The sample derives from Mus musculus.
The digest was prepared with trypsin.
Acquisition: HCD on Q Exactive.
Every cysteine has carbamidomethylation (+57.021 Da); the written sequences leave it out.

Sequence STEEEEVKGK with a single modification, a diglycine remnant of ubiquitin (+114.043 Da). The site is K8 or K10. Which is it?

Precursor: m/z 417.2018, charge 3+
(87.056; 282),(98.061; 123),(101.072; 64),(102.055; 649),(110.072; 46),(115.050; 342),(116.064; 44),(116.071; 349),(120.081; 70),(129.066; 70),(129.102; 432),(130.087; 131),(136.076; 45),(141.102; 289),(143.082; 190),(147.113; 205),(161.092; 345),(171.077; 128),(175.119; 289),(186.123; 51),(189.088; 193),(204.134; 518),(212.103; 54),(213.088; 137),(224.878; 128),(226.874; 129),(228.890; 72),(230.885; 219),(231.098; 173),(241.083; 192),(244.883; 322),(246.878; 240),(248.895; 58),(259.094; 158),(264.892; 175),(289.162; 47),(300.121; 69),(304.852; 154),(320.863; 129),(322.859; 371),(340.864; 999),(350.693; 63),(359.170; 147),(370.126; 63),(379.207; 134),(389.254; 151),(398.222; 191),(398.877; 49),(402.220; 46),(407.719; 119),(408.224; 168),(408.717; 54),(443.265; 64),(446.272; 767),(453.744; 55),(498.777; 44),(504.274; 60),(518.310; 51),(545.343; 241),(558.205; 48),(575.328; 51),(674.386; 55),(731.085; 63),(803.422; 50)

The modification is located at K8, i.e. STEEEEVK(+114.04)GK. Take y_1+ at 147.113 and y_2+ at 204.134: this evidence fits K8 and not K10.

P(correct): 99%
Explained peaks:
102.06	immonium E
129.10	y_1-H2O+
130.09	y_1-NH3+
147.11	y_1+
161.09	a_2+
171.08	b_2-H2O+
186.12	y_2-H2O+
189.09	b_2+
204.13	y_2+
300.12	b_3-H2O+
402.22	y_6++
446.27	y_3+
545.34	y_4+
558.21	b_5-H2O+
674.39	y_5+
803.42	y_6+